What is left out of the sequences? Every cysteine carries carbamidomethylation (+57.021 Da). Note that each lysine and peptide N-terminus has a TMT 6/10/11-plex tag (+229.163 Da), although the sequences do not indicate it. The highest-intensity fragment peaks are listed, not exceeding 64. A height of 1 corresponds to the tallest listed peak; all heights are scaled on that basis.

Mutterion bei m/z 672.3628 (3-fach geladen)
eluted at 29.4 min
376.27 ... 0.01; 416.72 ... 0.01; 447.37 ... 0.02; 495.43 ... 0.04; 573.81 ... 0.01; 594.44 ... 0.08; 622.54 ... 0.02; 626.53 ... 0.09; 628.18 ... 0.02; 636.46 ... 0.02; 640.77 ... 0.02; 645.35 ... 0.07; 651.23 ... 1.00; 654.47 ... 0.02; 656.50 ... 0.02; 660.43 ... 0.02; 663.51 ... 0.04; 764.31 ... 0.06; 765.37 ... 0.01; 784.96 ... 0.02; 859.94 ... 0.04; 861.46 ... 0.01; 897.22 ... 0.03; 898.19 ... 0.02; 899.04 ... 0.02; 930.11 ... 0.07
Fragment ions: 663.51 (y4) | 764.31 (y5) | 495.43 (b4^2+) | 626.53 (b6^2+) | 645.35 (y4-18) | 656.50 (b2-18) | 765.37 (y5 isotope)
Match: SKWEM(ox)DTSEAK [almost certain, 99%]
Theoretical neutral mass: 2014.0650 Da; Error: +0.8 ppm; Cleavages seen: 3 of 10; Protein match: YLP motif-containing protein 1 (YLPM1, P49750); Species: Homo sapiens

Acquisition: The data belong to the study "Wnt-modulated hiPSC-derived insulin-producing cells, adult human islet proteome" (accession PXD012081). The sample was sourced from Homo sapiens. Conditions of this sample: run type: fraction series; material: hiPSC-derived pancreatic endocrine cells and adult pancreatic islets (mixed in TMT pool); extract: basic pH reversed-phase peptide fraction. For digestion, trypsin was used. Acquisition: CID on Orbitrap Fusion. Expect fragment mass errors of up to 0.5 m/z.